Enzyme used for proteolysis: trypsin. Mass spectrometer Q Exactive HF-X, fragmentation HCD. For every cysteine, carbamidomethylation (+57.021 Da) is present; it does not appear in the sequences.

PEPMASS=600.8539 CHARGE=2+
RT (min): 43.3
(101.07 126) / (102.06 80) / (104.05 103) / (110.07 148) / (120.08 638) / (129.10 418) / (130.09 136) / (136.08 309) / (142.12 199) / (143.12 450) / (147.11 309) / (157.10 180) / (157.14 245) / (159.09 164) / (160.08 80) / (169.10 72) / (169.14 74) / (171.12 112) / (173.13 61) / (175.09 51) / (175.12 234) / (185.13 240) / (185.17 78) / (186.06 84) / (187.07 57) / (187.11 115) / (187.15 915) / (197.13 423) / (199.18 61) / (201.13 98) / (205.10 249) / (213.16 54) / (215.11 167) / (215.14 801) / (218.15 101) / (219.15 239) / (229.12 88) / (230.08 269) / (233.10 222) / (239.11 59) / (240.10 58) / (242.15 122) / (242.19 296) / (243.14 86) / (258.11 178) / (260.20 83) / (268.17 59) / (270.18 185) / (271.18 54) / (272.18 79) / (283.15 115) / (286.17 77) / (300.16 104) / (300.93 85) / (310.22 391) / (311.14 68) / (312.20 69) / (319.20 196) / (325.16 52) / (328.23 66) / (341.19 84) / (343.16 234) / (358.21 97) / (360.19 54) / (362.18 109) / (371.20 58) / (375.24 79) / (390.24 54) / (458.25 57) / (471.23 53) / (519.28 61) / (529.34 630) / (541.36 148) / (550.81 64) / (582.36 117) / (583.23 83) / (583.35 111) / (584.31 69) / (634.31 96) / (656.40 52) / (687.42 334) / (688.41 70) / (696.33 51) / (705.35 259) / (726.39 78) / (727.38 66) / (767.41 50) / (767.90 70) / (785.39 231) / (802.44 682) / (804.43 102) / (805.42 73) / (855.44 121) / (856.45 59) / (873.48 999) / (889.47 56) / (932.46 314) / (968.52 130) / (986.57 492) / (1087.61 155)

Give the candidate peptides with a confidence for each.
- ITIADSAPLTAK - 99%

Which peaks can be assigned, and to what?
873.48 [y9] | 187.15 [a2] | 215.14 [b2] | 802.44 [y8] | 529.34 [y5] | 986.57 [y10] | 197.13 [b2-H2O] | 129.10 [y1-H2O] | 310.22 [b3-H2O] | 687.42 [y7] | 147.11 [y1] | 157.14 [int(IA-CO)] | 185.13 [int(IA)] | 319.20 [y3] | 1087.61 [y11] | 130.09 [y1-NH3] | 583.35 [y6-NH3] | 300.16 [int(IAD)] | 218.15 [y2] | 201.13 [y2-NH3] | 169.10 [int(AP)] | 312.20 [int(PLT)] | 328.23 [b3] | 856.45 [y9-NH3] | 187.07 [int(AD)]

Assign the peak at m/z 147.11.
The peak at m/z 147.11 is y1: the last residue (K), charge 1+.

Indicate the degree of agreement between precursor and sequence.
Calc. m/z 600.8454, error +14.2 ppm.

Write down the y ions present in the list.
y1, y2, y3, y5, y7, y8, y9, y10 and y11.

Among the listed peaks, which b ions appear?
b2 and b3.